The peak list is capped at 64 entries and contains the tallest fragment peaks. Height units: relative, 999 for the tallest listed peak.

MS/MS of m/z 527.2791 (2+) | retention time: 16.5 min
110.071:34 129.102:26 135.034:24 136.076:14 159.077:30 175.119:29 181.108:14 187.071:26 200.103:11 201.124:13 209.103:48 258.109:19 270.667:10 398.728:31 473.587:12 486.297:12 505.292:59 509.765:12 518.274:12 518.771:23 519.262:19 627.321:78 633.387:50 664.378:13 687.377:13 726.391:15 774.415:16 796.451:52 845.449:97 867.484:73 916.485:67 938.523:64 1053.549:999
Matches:
  DAAYKAMKR (0.99)
Intensity explained: 74%; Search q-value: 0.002; Source protein: Unconventional myosin-Id (MYO1D, O94832); Location: 83-91; Protein's organism: Homo sapiens; Residues the ladder does not order: A6-K8
Annotated peaks: 1053.55 precursor, 867.48 y(7), 938.52 y(8), 505.29 y(4), 796.45 y(6), 633.39 y(5), 398.73 y(6)^2, 159.08 a(2), 175.12 y(1), 187.07 b(2), 518.77 precursor-17^2, 258.11 b(3), 136.08 Y immonium, 518.27 precursor-18^2

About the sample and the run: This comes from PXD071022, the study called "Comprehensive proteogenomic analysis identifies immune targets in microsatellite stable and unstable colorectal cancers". Species: Homo sapiens. Sample details: material: primary tumor tissue (colon); clinical group: colorectal adenocarcinoma; extract: HLA class I peptides (W6/32 immunoprecipitation). Keep in mind that nobody digested this sample with a protease before measuring it. The mass spectrometer was Orbitrap Ascend.